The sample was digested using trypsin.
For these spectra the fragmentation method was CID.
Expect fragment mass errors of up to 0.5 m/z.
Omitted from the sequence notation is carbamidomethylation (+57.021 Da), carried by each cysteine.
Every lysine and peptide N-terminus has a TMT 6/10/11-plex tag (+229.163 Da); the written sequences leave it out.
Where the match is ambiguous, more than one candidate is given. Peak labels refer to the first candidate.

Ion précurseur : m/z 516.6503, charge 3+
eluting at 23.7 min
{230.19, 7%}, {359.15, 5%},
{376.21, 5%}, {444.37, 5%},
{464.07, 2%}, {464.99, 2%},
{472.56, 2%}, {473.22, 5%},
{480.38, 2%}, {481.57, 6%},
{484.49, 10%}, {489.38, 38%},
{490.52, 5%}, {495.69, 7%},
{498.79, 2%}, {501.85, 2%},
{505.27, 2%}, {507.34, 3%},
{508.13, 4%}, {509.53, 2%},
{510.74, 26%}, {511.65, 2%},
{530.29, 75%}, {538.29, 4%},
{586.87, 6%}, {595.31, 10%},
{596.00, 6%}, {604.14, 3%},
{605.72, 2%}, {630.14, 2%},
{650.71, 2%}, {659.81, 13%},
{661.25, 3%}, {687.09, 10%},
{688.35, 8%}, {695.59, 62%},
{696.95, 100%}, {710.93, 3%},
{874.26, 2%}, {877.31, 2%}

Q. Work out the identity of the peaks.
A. y1+ at 376.21; y2+ at 489.38; y4+ at 661.25; y6++ at 538.29; y7++ at 595.31; b1+ at 359.15; b2+ at 473.22; b4++ at 444.37; b3+ or b6++ at 530.29; prec-H2O+++ at 510.74; y2+ M+1 at 490.52

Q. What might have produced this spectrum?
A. ENGKGDIK [99%]

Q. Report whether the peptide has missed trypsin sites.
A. Total missed: 1 (after K4).

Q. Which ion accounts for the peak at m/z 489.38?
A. mz=489.38; ion=y2+; description=the last 2 residues (IK), charge 1+

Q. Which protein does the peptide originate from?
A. Serine/arginine-rich splicing factor 6 (Srsf6, Q3TWW8), residues 283 to 290.

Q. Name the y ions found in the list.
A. y1, y2, y4, y6 and y7.